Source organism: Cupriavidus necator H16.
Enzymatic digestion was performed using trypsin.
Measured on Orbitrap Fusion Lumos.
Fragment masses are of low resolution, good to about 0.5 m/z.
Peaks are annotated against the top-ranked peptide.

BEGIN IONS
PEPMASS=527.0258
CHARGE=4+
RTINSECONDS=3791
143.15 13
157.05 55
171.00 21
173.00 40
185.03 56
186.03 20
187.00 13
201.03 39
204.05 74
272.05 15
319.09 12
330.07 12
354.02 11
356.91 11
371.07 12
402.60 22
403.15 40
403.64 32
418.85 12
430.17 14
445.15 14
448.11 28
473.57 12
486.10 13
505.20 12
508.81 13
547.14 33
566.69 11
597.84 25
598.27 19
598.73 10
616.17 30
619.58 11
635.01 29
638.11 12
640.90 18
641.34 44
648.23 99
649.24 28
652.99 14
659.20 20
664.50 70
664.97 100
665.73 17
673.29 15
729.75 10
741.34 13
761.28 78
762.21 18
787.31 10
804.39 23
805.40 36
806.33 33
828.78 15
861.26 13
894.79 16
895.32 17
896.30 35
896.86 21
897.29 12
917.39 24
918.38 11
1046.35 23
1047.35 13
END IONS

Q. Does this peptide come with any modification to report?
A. Yes, report oxidation on M5.

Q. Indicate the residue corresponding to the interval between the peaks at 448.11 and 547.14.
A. They sit 99.03 apart, and that matches valine (V) (residue mass 99.07).

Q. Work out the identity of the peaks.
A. 204.05 [y2 +GK]; 319.09 [y3 +D]; 448.11 [y4 +E]; 547.14 [y5 +V]; 648.23 [y6 +T]; 761.28 [y7 +I]; 917.39 [y9 +GV]; 1046.35 [y10 +E]; 616.17 [y12++ +GK]; 787.31 [y15++ +DKV]; 896.30 [y17++ +AM(ox)]; 641.34 [y18+++ +E]; 664.97 [y19+++ +A]; 185.03 [b2 +IA]; 673.29 [b13++]; 157.05 [a2]; 729.75 [y14++ or b14++]; 649.24 [y6 iso1]; 762.21 [y7 iso1]; 918.38 [y9 iso1]; 1047.35 [y10 iso1]

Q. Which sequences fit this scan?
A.
1) IAEAM(ox)DKVGKEGVITVEDGK, 99%

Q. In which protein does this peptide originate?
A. Chaperonin GroEL (groEL, Q0KDR7), residues 162 to 181.

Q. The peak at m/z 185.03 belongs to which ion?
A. The signal at m/z 185.03 corresponds to b2, namely the first 2 residues (IA), charge 1+.

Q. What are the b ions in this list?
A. b2 and b13.